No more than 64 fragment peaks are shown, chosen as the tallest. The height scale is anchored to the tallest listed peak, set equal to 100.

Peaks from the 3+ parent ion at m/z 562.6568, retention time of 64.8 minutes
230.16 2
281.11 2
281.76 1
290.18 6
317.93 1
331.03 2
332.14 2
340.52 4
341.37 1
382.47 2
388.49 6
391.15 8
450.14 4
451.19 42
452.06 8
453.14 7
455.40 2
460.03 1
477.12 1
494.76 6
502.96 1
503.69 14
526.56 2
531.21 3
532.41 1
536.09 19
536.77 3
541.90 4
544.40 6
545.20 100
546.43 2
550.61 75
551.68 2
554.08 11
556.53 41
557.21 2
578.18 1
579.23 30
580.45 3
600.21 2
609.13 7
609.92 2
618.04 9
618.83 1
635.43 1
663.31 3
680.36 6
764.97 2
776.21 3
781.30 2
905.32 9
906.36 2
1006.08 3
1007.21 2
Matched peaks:
ion	m/z
y1 +K(+304.21)	451.19
y2 +Q	579.23
y2^2+	290.18
y3 +T	680.36
y3^2+	340.52
y4 +T	781.30
y4^2+	391.15
b4	776.21
b5 +E	905.32
b7^2+ +TT	554.08
b8^2+ +Q	618.04
b6-H2O^2+	494.76
b7-H2O^2+	545.20
prec-H2O^3+	556.53
y1 isotope	452.06
b5 isotope	906.36
Candidate sequences:
- (+304.21)-TQELETTQK(+304.21) - confident
Calculated mass: 1684.9493 Da; Precursor error: -0.4 ppm; Protein: Kinesin-like protein KIF11 (KIF11, P52732); Residues: 458-466; Residues the ladder does not order: T1-L4

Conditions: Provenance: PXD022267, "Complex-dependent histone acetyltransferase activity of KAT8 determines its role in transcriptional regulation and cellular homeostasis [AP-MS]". The material is from Homo sapiens. Experimental condition: strain: THP-1; material: cells, anti-FLAG immunoprecipitate; treatment: anti-FLAG pull-down; mixed bait: parental, FLAG-KANSL2, FLAG-KANSL3, FLAG-KAT8. Protease used: trypsin. Acquisition: CID on Orbitrap Fusion Lumos. MS2 resolution: low (0.5 m/z tolerance).